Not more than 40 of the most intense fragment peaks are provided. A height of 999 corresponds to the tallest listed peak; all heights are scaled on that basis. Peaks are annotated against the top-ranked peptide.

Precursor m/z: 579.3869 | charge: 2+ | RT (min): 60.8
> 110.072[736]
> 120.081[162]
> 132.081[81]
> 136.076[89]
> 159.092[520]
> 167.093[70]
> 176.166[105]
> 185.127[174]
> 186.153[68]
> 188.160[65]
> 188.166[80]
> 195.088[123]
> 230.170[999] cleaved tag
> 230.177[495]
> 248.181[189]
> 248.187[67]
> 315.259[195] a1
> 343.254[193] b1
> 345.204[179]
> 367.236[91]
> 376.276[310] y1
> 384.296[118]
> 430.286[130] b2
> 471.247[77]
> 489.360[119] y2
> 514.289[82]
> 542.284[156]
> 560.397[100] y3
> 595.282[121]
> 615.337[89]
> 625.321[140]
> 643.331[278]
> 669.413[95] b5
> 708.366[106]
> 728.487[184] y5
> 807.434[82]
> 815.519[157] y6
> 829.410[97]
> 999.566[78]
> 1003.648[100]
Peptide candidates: {"[TMT6plex]-ISPAALK[TMT6plex]": 0.99}
Modified residues: a TMT 6/10/11-plex tag on the N-terminus and a TMT 6/10/11-plex tag on K7 | Chemical formula: C48[13C]8H98N10[15N]2O13 | Mass error: +0.6 ppm | Matched intensity: 34% | Cleavages seen: 5 of 6 | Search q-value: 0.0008 | Protein: Pyrroline-5-carboxylate reductase 2 (PYCR2, Q96C36) | Measured neutral mass: 1156.759 Da | Order not fixed by the main ion series: P3-A4

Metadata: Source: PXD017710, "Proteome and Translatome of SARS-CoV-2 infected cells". Sample origin: Homo sapiens. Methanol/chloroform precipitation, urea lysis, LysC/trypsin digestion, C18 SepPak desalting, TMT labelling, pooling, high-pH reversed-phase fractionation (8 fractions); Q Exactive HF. Proteolytic enzyme: trypsin. Acquisition details: instrument Q Exactive HF, fragmentation HCD.